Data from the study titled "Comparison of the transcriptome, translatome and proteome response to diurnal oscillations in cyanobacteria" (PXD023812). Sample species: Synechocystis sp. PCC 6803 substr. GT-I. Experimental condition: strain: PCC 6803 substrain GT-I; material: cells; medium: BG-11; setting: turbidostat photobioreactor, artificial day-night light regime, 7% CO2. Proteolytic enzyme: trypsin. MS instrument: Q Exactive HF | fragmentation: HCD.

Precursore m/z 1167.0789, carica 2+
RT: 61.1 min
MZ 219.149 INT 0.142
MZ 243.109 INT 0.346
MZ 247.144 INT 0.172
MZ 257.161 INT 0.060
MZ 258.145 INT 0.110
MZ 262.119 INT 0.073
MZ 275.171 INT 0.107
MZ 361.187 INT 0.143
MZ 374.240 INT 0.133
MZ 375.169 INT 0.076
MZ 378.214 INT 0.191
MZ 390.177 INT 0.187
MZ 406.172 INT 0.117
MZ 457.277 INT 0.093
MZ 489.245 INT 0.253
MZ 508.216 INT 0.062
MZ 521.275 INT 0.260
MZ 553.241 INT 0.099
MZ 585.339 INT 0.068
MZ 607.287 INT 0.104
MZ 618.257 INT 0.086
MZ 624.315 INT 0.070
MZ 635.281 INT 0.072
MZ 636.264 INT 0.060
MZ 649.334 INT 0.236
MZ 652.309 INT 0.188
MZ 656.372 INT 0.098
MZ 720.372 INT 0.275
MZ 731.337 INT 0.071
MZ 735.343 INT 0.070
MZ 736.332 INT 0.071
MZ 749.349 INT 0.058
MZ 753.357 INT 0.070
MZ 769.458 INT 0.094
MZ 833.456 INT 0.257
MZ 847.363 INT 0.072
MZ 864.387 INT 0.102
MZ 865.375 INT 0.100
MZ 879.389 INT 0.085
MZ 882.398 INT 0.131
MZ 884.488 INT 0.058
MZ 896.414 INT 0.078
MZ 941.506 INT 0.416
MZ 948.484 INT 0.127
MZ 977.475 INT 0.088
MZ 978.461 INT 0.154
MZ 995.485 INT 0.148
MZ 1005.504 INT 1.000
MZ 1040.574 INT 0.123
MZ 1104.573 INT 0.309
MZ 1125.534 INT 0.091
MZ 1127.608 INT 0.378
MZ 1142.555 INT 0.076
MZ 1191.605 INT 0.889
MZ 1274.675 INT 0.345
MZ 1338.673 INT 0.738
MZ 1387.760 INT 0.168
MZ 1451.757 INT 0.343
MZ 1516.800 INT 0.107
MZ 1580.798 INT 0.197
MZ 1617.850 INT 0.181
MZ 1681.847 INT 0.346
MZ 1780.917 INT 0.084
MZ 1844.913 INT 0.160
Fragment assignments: y2 +QK = 275.17; y3 +V = 374.24; y4 +M[Oxidation] = 521.28; y5 +Q = 649.33; y6 +A = 720.37; y7 +L = 833.46; y8 +D = 948.48; y9 +G = 1005.50; y10 +V = 1104.57; y11 +S = 1191.61; y12 +F = 1338.67; y13 +L = 1451.76; y14 +E = 1580.80; y15 +T = 1681.85; y16 +Y = 1844.91; b2 +VF = 247.14; b3 +N = 361.19; b4 +Q = 489.25; b5 +Y = 652.31; b6 +T = 753.36; b7 +E = 882.40; b8 +L = 995.49; b9 +F = 1142.56; y2-H2O = 257.16; y2-NH3 = 258.15; y4-CH4SO = 457.28; y5-CH4SO = 585.34; y6-CH4SO = 656.37; y7-CH4SO = 769.46; y8-CH4SO = 884.49; y9-CH4SO = 941.51; y10-CH4SO = 1040.57; y11-CH4SO = 1127.61; y12-CH4SO = 1274.68; y13-CH4SO = 1387.76; y14-CH4SO = 1516.80; y15-CH4SO = 1617.85; y16-CH4SO = 1780.92; b5-NH3 = 635.28; b6-H2O = 735.34; b6-NH3 = 736.33; b7-H2O = 864.39; b7-NH3 = 865.38; b8-H2O = 977.48; b8-NH3 = 978.46; b9-NH3 = 1125.53; a2 = 219.15; a5 = 624.32; internal NQ = 243.11; internal FN = 262.12; internal QM[Oxidation]V = 375.17; internal FNQ = 390.18; internal NQY = 406.17; internal FNQY = 553.24
Peptide candidates: {"VFNQYTELFSVGDLAQM[Oxidation]VQK": 0.99}
PTMs: oxidation on M17 | Theoretical neutral mass: 2332.1409 Da | Mass error: +1.0 ppm | Intensity explained: 93% | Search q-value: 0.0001 | Organism: Synechocystis sp. | Order not fixed by the main ion series: V1-F2, Q19-K20